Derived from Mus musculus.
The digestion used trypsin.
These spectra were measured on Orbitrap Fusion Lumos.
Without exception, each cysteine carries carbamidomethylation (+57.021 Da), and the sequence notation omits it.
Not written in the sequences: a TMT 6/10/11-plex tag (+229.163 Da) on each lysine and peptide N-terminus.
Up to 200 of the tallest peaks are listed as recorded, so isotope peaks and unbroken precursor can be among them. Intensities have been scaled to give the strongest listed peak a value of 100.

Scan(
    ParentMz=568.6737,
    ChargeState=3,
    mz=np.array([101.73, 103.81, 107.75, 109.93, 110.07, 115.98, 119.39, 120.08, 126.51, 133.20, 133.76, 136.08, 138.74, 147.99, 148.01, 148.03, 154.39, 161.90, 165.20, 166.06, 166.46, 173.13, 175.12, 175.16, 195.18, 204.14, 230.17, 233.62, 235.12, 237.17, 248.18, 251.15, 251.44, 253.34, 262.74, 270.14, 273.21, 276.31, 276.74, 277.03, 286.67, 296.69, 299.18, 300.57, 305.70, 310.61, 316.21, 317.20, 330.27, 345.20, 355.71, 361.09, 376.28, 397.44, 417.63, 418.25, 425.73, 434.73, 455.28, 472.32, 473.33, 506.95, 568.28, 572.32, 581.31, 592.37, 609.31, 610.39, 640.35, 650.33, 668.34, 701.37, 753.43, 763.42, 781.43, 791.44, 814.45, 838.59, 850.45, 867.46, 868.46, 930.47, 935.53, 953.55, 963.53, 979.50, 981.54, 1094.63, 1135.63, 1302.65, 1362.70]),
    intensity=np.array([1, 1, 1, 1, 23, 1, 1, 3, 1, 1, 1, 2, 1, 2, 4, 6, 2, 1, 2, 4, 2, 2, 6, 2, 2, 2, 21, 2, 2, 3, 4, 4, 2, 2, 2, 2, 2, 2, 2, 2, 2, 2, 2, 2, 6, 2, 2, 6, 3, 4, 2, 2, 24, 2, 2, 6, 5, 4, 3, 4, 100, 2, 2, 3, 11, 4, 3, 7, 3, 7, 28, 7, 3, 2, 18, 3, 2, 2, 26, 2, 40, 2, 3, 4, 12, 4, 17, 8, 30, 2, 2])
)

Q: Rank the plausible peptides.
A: {"STYSISIIHPK": 0.99}

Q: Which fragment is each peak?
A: immonium H at 110.07; immonium Y at 136.08; whole tag at 230.17; internal-HP at 235.12; y2++ at 237.17; internal-IH at 251.15; y3++ at 305.70; b1 at 317.20; y1 at 376.28; b2 at 418.25; y2 at 473.33; b3 at 581.31; y3-H2O at 592.37; y3 at 610.39; a4 at 640.35; b4-H2O at 650.33; b4 at 668.34; a5 at 753.43; b5-H2O at 763.42; b5 at 781.43; b6-H2O at 850.45; b6 at 868.46; a7 at 953.55; b7-H2O at 963.53; b7 at 981.54; b8 at 1094.63

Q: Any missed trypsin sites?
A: The peptide contains none.

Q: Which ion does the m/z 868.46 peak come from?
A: At m/z 868.46: b6, corresponding to the first 6 residues (STYSIS), charge 1+.

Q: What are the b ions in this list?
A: b1, b2, b3, b4, b5, b6, b7 and b8.